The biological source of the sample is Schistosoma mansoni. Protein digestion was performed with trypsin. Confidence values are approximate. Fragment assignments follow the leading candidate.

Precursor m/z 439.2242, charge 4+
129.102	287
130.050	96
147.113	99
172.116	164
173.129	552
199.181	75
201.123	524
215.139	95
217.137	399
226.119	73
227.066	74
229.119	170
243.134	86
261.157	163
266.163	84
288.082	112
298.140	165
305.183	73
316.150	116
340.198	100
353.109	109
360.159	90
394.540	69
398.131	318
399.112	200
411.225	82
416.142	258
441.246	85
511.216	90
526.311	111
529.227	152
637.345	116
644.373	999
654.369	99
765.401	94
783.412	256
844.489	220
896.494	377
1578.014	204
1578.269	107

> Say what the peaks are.
147.113 is y1, 261.157 is y2, 526.311 is y4, 654.369 is y5, 783.412 is y6, 896.494 is y7, 416.142 is b4, 529.227 is b5, 129.102 is y1-H2O, 637.345 is y5-NH3, 765.401 is y6-H2O, 227.066 is b2-NH3, 398.131 is b4-H2O, 399.112 is b4-NH3, 511.216 is b5-H2O, 288.082 is internal DGD

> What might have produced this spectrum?
QDGDLESLLEQHKNK - very high